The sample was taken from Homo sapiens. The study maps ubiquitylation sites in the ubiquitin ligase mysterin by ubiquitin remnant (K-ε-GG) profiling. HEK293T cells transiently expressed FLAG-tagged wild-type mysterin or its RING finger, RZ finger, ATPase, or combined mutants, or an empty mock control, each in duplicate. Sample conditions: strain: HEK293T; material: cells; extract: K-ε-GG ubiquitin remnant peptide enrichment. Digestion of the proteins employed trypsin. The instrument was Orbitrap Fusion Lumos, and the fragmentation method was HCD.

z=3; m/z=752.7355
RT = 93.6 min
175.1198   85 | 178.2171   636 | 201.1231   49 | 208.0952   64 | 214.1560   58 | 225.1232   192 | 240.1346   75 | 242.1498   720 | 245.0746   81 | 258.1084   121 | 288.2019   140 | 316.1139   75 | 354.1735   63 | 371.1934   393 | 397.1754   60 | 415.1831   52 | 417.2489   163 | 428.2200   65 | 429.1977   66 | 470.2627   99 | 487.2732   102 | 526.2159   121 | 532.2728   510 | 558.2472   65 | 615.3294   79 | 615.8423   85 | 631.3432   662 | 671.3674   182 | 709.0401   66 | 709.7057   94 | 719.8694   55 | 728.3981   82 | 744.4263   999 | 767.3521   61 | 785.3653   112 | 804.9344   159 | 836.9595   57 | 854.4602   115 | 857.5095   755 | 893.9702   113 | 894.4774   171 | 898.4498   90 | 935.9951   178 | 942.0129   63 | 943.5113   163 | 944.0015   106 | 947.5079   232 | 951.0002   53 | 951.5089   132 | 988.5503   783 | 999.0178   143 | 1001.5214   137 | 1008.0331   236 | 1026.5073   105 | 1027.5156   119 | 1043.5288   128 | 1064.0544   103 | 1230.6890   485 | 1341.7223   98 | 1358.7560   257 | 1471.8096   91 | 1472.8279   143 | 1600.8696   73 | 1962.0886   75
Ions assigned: y1 175.1198; y2 288.2019; y3 417.2489; y4 532.2728; y5 631.3432; y6 744.4263; y7 857.5095; y8 988.5503; y9 1230.6890; y9++ 615.8423; y10 1358.7560; y11 1471.8096; y12 1600.8696; y14++ 893.9702; y15++ 943.5113; y16++ 1008.0331; b2 242.1498; b3 371.1934; b4 470.2627; b7 785.3653; b8 898.4498; b9 1026.5073; y10-NH3 1341.7223; y10-NH3++ 671.3674; y16-H2O++ 999.0178; b2-NH3 225.1232; b7-H2O 767.3521; b13-NH3++ 804.9344; b14-NH3++ 854.4602; a2 214.1560; int DE 245.0746; int QE 258.1084; int ADE 316.1139; int EVAD 415.1831; int ADEL 429.1977; int K[GG]ML 487.2732; int LQK[GG]M 615.3294; y14++ isotope 894.4774; b9 isotope 1027.5156
Peptide call: IQEVADELQK[GG]MLLVDELR, probability 99%
Modifications: a diglycine remnant of ubiquitin on K10; Chemical formula: C97H166N26O33S; Calculated monoisotopic mass: 2255.1831 Da; Mass error: +0.7 ppm; Bond coverage: 15 of 17; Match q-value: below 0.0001; Protein: ADP-ribosylation factor 4 (ARF4, P18085); Location: 100-117; Precursor neutral mass: 2255.185 Da